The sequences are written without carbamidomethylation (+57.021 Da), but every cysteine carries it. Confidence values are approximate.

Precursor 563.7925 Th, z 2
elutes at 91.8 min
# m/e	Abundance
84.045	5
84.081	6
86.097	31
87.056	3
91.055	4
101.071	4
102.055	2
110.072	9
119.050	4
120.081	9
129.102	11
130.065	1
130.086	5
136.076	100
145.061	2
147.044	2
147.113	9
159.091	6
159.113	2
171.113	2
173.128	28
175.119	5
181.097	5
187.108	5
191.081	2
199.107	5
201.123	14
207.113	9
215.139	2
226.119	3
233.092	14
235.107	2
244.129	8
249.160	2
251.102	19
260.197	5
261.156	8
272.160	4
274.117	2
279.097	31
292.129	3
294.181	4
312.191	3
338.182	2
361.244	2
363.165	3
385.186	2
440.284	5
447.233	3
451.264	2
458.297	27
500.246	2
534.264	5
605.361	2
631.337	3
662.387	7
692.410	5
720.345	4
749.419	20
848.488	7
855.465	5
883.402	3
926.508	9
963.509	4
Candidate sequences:
1) YDVSGFPTLK [0.99]
Formula: C53H79N11O16 | Monoisotopic mass: 1125.5706 Da | Share of listed intensity explained: 66% | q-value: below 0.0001 | Residues whose order the peaks leave open: none
What each peak is:
* 84.081 = imm(K-17)
* 86.097 = imm(L/I)
* 120.081 = imm(F)
* 129.102 = y1-18
* 130.086 = y1-17
* 136.076 = imm(Y)
* 145.061 = internal SG
* 147.113 = y1
* 159.113 = internal VS-28
* 171.113 = internal PT-28
* 181.097 = internal PT-18
* 187.108 = internal VS
* 199.107 = internal PT
* 215.139 = internal TL
* 226.119 = internal VSG-18
* 244.129 = internal VSG
* 251.102 = a2
* 260.197 = y2
* 274.117 = internal SGF-18
* 279.097 = b2
* 292.129 = internal SGF
* 294.181 = y5-18^2
* 312.191 = internal PTL
* 361.244 = y3
* 440.284 = y4-18
* 458.297 = y4
* 605.361 = y5
* 662.387 = y6
* 749.419 = y7
* 848.488 = y8
* 963.509 = y9

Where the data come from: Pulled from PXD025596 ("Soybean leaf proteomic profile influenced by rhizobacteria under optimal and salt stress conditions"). The sample originates from Glycine max. Sample conditions: material: leaf; setting: growth chamber, vermiculite; time: 28 days after planting. Protein digestion was performed with trypsin. MS instrument: Q Exactive HF.